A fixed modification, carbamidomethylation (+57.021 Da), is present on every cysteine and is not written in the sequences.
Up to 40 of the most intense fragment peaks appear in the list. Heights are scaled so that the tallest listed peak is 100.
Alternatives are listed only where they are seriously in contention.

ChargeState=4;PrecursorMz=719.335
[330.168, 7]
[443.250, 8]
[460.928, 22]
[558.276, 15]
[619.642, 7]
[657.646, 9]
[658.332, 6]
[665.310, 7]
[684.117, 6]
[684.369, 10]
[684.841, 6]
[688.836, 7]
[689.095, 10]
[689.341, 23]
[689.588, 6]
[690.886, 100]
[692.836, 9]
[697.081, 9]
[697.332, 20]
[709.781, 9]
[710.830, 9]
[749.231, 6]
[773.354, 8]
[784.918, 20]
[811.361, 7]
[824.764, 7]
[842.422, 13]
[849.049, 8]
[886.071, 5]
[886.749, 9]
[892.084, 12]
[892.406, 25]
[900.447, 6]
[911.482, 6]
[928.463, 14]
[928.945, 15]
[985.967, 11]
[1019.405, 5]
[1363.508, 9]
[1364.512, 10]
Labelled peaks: 690.886 y12^2 | 460.928 y12^3 | 784.918 y14^2 +GM | 842.422 y15^2 +D | 928.463 y17^2 +GD | 985.967 y18^2 +D | 657.646 y18^3 | 811.361 y21^3 +DCW | 849.049 y22^3 +L | 892.084 y23^3 +E | 330.168 b3 +SIE | 443.250 b4 +L | 558.276 b5 +D | 1019.405 b8 +CWD | 1363.508 b12 | 1364.512 b12 isotope
Peptide call: SIELDCWDGDDGMPIIYHGHTLTTK
P(correct): 90%
Modifications: only the fixed ones; Molecular formula: C125H188N32O42S2; Bonds covered: 10 of 24; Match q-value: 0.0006; Precursor neutral mass: 2873.311 Da; Order not fixed by the main ion series: S1-I2, C6-W7, G9-D10, P14-K25

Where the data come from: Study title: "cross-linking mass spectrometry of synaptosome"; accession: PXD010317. Source species: Mus musculus. Recorded for this sample: run type: fraction series; strain: C57BL/6; material: cerebellum; extract: synaptosome fraction; treatment: DSSO cross-linking; fraction: SCX fraction 17. Protease: trypsin. Instrument: LTQ Orbitrap Elite, CID.